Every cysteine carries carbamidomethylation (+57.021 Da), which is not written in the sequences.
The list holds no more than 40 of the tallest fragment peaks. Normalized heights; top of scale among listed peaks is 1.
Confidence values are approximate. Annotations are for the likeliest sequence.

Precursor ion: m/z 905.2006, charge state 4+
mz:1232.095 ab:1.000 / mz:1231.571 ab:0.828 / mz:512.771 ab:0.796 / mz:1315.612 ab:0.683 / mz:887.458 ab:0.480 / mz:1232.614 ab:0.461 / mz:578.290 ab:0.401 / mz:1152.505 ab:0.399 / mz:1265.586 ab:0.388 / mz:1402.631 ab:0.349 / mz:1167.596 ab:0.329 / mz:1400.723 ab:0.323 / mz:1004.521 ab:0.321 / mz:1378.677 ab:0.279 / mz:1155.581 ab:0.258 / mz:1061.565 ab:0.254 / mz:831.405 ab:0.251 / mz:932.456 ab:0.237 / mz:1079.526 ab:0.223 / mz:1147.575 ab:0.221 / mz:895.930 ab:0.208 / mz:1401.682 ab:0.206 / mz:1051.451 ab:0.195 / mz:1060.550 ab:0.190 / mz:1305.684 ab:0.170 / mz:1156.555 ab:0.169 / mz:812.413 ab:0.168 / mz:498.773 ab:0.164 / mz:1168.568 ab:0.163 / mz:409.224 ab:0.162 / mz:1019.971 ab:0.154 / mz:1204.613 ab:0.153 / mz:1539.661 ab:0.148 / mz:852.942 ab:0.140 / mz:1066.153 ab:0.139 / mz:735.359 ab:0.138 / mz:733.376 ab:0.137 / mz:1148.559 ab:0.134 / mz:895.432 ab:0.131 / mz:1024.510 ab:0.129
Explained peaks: -
Putative peptide: none found

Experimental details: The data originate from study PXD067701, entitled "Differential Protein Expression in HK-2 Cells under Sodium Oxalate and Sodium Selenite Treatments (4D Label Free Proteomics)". Organism(s): Homo sapiens. The sample: strain: HK-2; material: cells. Digested with trypsin. Setup: Q Exactive, HCD.